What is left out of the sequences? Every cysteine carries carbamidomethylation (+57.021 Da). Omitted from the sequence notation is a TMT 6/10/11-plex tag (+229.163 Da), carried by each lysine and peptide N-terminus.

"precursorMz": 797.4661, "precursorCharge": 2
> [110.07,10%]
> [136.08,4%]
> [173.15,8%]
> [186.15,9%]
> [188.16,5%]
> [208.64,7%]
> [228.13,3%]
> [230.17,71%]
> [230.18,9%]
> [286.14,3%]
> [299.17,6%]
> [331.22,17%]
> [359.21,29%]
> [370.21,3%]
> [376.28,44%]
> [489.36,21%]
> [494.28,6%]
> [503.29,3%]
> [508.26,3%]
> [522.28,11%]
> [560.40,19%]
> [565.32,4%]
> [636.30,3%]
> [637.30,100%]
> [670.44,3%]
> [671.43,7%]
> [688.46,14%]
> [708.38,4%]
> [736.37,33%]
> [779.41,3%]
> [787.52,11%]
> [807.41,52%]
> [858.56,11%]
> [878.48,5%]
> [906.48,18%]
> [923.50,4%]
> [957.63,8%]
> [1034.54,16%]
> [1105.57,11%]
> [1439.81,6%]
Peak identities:
y1: 376.28
y2: 489.36
y3: 560.40
y4: 688.46
y5: 787.52
y6: 858.56
y7: 957.63
b1: 359.21
b2: 522.28
b3: 637.30
b4: 736.37
b5: 807.41
b6: 906.48
b7: 1034.54
b8: 1105.57
y4-H2O: 670.44
y4-NH3: 671.43
a1: 331.22
a2: 494.28
a4: 708.38
a5: 779.41
a6: 878.48
internal VQ: 228.13
internal DVA: 286.14
internal AVQ: 299.17
internal AVQA: 370.21
Y immonium: 136.08
cleaved tag: 230.17
Suggested sequence: EYDVAVQAIK, probability 0.99
Modifications: only the fixed ones
Chemical formula: C67[13C]8H122N14[15N]2O21
Mass error: -0.2 ppm
Share of listed intensity explained: 88%
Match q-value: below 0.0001
Protein: Cohesin subunit SA-2 (STAG2, Q8N3U4)
Location: 383-392

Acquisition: Origin (species): Homo sapiens. Experimental condition: run type: fraction series; material: cells; fraction: 3. The proteins were cleaved with trypsin. Instrument: Q Exactive HF, HCD.